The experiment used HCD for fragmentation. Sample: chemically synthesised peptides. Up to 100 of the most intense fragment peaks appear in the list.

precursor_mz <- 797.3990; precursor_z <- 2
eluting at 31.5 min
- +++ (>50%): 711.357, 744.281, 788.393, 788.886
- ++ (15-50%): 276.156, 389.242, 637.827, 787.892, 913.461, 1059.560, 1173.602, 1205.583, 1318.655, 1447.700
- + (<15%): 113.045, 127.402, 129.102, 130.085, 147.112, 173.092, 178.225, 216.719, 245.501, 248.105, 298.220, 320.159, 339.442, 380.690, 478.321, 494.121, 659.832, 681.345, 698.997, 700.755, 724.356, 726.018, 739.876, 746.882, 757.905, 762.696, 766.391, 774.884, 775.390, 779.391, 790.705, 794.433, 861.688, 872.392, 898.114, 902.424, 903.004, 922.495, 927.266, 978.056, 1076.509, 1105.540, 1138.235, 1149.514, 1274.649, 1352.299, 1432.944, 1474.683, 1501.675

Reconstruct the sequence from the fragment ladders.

In neutral form, the 2+ precursor at m/z 797.3990 has a mass of 1592.783 Da.

We read the y series from the C-terminus, starting from water plus a proton (19.018):
y1 147.112: +128.094 = K
y2 276.156: +129.044 = E
y3 389.242: +113.086 = L/I
y5 681.345: +292.103 = a mass that would fit E + Y
y6 794.433: +113.088 = L/I
y7 922.495: +128.062 = Q
y8 1059.560: +137.065 = H
y9 1173.602: +114.042 = N
y10 1274.649: +101.047 = T
From the last y ion up to MH+: 319.14 = an unresolved gap

b series (read from the N-terminus; start 1.007, a proton):
b2 173.092: +172.085 = a mass that would fit A + T
b3 320.159: +147.067 = F
b 913.461: +593.302 = an unresolved gap
b 1076.509: +163.048 = Y
b 1318.655: +242.146 = a mass that would fit E + L/I, or K + N
b 1447.700: +129.045 = E
Final b -> MH+ less water: 128.08 = K

Given the precursor mass, the b ion at 1076.509 and the y ion at 389.242 break bonds that are 129.05 apart: E

Partial sequence: {172.085}FTNHQLYELEK. L is written for L/I.

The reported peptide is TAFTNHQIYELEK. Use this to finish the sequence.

172.085 Da is TA, whose residues add up to 172.085.
The peptide's calculated mass is 1592.783 Da.

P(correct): 99%
Assigned peaks:
788.886 → prec-NH3++
711.357 → y(11)++
788.393 → prec-H2O++
637.827 → y(10)++
1205.583 → b(10)
1447.700 → b(12)
913.461 → b(8)
1318.655 → b(11)
1059.560 → y(8)
389.242 → y(3)
1173.602 → y(9)
276.156 → y(2)
1274.649 → y(10)
147.112 → y(1)
922.495 → y(7)
659.832 → b(11)++
794.433 → y(6)
746.882 → y(12)++
320.159 → b(3)
681.345 → y(5)
1076.509 → b(9)
129.102 → y(1)-H2O
724.356 → b(12)++
173.092 → b(2)
130.085 → y(1)-NH3